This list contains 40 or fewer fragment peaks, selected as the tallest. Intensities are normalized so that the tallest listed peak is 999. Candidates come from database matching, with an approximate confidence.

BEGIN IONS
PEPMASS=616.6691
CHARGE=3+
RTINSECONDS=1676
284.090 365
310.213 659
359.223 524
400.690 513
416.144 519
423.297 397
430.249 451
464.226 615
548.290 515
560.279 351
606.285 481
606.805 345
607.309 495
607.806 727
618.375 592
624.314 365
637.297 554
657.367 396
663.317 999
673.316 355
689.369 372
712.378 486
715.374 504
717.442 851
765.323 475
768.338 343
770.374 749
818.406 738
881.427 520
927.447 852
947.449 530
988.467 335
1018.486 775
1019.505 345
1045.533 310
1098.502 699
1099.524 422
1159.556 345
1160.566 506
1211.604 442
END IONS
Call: KHPGVVVIAEESTAWPK (90%)
Formula: C85H134N22O24; Calculated monoisotopic mass: 1846.9941 Da; Mass error: -4.7 ppm; Intensity explained: 29%; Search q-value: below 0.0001; Protein: 1,4-alpha-glucan branching enzyme GlgB (glgB, Q1D654); Location: 458-474; Observed mass: 1846.985 Da
Peaks accounted for:
717.442,b7
1018.486,y9
818.406,y7
607.806,y11-NH3^2 M+1
618.375,b6
947.449,y8
359.223,b7^2
607.309,y11-NH3^2
430.249,y3
689.369,y6

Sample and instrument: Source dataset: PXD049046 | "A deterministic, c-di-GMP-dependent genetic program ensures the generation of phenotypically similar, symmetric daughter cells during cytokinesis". Sampled organism(s): Myxococcus xanthus. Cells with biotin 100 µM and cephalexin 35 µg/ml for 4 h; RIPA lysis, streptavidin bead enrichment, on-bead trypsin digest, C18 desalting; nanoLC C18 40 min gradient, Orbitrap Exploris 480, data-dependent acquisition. Recorded for this sample: material: cells; treatment: biotin 100 µM and cephalexin 35 µg/ml; time: 4 h; medium: 1% CTT liquid medium; extract: streptavidin enrichment of biotinylated proteins, on-bead tryptic digest. Enzyme used for proteolysis: trypsin. The fragmentation method was HCD, and the measurements were made on Orbitrap Exploris 480.